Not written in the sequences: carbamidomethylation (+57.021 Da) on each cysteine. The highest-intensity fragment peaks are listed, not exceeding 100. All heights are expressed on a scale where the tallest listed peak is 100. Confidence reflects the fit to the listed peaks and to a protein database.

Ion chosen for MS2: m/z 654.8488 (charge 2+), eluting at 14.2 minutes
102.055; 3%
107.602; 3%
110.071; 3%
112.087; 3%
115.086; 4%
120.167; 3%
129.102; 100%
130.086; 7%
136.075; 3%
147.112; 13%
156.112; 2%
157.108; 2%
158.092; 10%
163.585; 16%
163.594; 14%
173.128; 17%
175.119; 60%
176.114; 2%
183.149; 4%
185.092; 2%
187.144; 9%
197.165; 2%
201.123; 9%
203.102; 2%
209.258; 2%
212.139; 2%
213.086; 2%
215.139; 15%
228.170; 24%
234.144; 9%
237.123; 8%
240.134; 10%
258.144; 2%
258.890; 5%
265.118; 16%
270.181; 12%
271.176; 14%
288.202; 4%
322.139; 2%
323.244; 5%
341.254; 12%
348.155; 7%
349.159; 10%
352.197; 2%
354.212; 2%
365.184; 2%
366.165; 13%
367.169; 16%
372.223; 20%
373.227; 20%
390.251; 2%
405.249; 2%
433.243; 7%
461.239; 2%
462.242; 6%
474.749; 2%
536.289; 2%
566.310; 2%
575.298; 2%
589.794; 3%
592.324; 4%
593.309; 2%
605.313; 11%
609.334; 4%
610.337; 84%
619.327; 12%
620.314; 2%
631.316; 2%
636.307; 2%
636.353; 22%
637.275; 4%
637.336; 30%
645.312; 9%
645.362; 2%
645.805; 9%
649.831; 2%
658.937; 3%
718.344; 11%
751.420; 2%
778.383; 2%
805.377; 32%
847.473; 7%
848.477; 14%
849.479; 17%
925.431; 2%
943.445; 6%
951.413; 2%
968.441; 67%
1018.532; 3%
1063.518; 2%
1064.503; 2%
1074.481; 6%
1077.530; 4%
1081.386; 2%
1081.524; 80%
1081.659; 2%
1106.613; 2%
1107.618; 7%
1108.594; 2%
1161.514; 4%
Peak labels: 112.09 [Imm-R-NH3] | 136.08 [Imm-Y] | 157.11 [y1-H2O] | 158.09 [y1-NH3] | 175.12 [y1] | 228.17 [b2] | 323.24 [b3-H2O] | 341.25 [b3] | 405.25 [int. KIY] | 605.31 [y11²⁺] | 631.32 [y6] | 718.34 [y7] | 805.38 [y8] | 951.41 [y9-NH3] | 968.44 [y9] | 1063.52 [y10-H2O] | 1064.50 [y10-NH3] | 1081.52 [y10]
Candidate sequences:
1. VKIYSSNSGPTR (99%)
Modifications: none
Theoretical neutral mass: 1307.6834 Da
Bond coverage: 7 of 11
Taxon: Homo sapiens
Observed mass: 1307.683 Da

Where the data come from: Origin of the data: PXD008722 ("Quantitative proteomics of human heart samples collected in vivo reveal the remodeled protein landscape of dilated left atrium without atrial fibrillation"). The sample analysed here came from Homo sapiens. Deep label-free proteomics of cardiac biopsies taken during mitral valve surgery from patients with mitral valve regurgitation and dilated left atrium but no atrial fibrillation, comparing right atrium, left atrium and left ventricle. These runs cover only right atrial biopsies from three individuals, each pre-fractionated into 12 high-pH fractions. Recorded for this sample: material: right atrium biopsy; clinical group: mitral valve regurgitation; fraction: 11. Protease: trypsin. MS2 spectra: HCD, acquired on Q Exactive.